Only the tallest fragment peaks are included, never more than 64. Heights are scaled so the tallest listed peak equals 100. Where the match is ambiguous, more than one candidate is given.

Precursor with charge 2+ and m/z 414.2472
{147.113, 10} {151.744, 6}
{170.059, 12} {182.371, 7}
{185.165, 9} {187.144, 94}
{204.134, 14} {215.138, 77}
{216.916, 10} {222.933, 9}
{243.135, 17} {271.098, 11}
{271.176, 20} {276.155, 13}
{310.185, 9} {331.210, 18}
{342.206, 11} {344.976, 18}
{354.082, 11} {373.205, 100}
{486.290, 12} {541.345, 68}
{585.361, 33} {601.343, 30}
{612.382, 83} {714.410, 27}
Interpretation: LEVLPEK
ID confidence: 0.99
Calculated mass: 826.4800 Da
Measured neutral mass: 826.480 Da
Residues the ladder does not order: none
Ion assignments: y1 (147.113), a2 (215.138), b2 (243.135), y2 (276.155), b3 (342.206), y3 (373.205), y4 (486.290), y5 (585.361), y6 (714.410)

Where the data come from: Sample species: Arabidopsis thaliana. Enzyme: trypsin.